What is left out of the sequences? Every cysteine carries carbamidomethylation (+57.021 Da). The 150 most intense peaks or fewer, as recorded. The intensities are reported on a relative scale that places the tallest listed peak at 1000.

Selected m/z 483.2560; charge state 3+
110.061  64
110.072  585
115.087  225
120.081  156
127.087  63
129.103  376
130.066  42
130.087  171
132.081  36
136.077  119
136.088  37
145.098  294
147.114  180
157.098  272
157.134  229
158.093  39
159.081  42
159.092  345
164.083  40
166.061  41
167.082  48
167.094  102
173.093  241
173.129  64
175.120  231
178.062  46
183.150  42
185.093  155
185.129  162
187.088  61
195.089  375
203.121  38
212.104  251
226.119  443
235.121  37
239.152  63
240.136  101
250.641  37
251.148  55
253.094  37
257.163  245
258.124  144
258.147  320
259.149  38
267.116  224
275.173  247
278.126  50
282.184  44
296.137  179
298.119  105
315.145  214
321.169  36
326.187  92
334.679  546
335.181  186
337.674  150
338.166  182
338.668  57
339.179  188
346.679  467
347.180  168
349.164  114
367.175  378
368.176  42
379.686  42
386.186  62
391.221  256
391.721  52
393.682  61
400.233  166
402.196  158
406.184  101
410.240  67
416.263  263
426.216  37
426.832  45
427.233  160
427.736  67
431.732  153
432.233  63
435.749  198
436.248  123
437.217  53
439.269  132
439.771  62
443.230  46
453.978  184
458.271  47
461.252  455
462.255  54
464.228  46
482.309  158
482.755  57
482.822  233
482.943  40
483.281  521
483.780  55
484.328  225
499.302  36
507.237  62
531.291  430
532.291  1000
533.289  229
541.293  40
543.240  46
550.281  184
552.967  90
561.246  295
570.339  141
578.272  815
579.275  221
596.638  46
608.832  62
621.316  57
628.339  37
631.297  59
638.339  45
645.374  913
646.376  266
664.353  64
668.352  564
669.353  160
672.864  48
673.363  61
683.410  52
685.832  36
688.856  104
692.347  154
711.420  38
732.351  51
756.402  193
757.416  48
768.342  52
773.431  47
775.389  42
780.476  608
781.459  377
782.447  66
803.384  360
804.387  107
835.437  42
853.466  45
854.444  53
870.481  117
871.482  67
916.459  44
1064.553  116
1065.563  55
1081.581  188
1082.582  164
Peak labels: H immonium = 110.072, y1-18 = 129.103, y1-17 = 130.087, a2 = 145.098, y1 = 147.114, int IA-28 = 157.134, W immonium = 159.092, int GH-28 = 167.094, b2 = 173.093, int IA = 185.129, int GH = 195.089, b3-18 = 212.104, int PQ = 226.119, int HP = 235.121, y2-18 = 257.163, int AW = 258.124, y2-17 = 258.147, y2-17 isotope = 259.149, y2 = 275.173, int TGH-18 = 278.126, int TGH = 296.137, int WQ = 315.145, b7^2 = 338.166, b7^2 isotope = 338.668, a4 = 339.179, b4-18 = 349.164, b4 = 367.175, b4 isotope = 368.176, int AWQ = 386.186, b8-17^2 = 393.682, b8^2 = 402.196, int GHPN = 406.184, int PQIA = 410.240, y7-17^2 = 427.233, y7-17^2 isotope = 427.736, y7^2 = 435.749, y7^2 isotope = 436.248, int PNPQ = 437.217, y3 = 461.252, y3 isotope = 462.255, b5 = 464.228, y4 = 532.291, y9^2 = 541.293, b6-17 = 561.246, b6 = 578.272, b6 isotope = 579.275, y11^2 = 638.339, y5 = 645.374, y5 isotope = 646.376, y12^2 = 688.856, y6-17 = 756.402, y6 = 773.431, a8 = 775.389, b8 = 803.384, b8 isotope = 804.387, y7-17 = 853.466, y7 = 870.481, y7 isotope = 871.482, y9-17 = 1064.553, y9-17 isotope = 1065.563, y9 = 1081.581, y9 isotope = 1082.582
Candidate: ATGHPNPQIAWQK - 0.99
Modified residues: none | Molecular formula: C65H98N20O18 | Calculated mass: 1446.7368 Da | Mass error: +6.5 ppm | Protein: Leucine-rich repeats and immunoglobulin-like domains protein 1 (LRIG1, Q96JA1) | Residues: 622-634 | Protein's organism: Homo sapiens

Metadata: The sample derives from Homo sapiens. Fragmentation mode: HCD.